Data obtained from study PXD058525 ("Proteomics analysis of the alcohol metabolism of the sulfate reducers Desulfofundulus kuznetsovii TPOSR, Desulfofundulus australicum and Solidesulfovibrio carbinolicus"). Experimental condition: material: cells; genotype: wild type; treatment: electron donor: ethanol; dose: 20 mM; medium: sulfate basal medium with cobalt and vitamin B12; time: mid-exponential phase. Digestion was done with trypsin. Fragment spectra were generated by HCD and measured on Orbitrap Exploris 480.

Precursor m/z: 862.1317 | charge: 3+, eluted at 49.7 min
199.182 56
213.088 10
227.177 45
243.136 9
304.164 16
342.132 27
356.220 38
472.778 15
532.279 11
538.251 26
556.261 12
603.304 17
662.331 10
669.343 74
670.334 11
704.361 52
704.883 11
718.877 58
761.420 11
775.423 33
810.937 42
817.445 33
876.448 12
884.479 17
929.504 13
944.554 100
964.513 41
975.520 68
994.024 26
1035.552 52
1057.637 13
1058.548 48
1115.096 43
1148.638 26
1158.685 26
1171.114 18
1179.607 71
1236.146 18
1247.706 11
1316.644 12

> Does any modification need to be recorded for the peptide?
Modifications to report: none.

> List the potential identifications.
1. ILEIEETTRHDVIAFLTAVEER (prob. 99%)

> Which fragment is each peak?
[(199.182, "a2"), (227.177, "b2"), (243.136, "int. LE"), (304.164, "y2"), (356.220, "b3"), (532.279, "y4"), (669.343, "b11++"), (704.361, "y6"), (718.877, "b12++"), (775.423, "b13++"), (810.937, "b14++"), (817.445, "y7"), (884.479, "b15++"), (929.504, "y16++"), (964.513, "y8"), (994.024, "y17++"), (1035.552, "y9"), (1058.548, "y18++"), (1115.096, "y19++"), (1148.638, "y10"), (1179.607, "y20++"), (1236.146, "y21++"), (1247.706, "y11")]